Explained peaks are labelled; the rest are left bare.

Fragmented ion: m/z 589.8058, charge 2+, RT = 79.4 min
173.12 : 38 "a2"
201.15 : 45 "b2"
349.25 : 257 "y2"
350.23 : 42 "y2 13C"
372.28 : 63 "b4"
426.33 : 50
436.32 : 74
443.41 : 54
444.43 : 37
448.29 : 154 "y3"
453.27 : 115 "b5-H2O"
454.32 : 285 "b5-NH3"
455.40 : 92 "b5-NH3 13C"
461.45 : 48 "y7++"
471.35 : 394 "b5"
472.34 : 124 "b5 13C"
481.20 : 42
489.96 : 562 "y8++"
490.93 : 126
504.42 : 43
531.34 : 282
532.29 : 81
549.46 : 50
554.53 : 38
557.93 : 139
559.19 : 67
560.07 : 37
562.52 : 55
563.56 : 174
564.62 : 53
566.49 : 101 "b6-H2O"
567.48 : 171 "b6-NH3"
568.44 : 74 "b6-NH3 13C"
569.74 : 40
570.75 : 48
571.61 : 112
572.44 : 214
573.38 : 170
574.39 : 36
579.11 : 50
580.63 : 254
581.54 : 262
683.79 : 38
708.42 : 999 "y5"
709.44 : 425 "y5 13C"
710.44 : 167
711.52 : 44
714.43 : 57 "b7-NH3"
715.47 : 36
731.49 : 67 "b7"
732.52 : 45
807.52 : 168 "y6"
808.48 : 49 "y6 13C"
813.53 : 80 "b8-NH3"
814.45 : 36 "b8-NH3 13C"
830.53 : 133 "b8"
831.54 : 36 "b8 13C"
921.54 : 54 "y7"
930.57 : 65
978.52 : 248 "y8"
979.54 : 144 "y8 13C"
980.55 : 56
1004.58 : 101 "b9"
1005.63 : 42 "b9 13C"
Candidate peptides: {"SLGNVIM(+15.99)VC(+71.04)R": "90%"}
Formula: C48H87N15O15S2
Calculated mass: 1177.5947 Da
Error: +1.9 ppm
Share of listed intensity explained: 63%
Cleavages seen: 7 of 9
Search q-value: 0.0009
Measured neutral mass: 1177.597 Da
Stretches of unproven order: S1-L2, I6-M7

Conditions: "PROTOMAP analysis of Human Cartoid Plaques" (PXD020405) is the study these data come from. The biological source of the sample is Homo sapiens. Sample details: material: carotid atherosclerotic plaque tissue; clinical group: carotid atherosclerosis; method: SDS-PAGE in-gel tryptic digest, label-free LC-MS/MS; fraction: gel band 2. Protein digestion was performed with trypsin. Fragmentation = CID. MS2 resolution: low (0.5 m/z tolerance).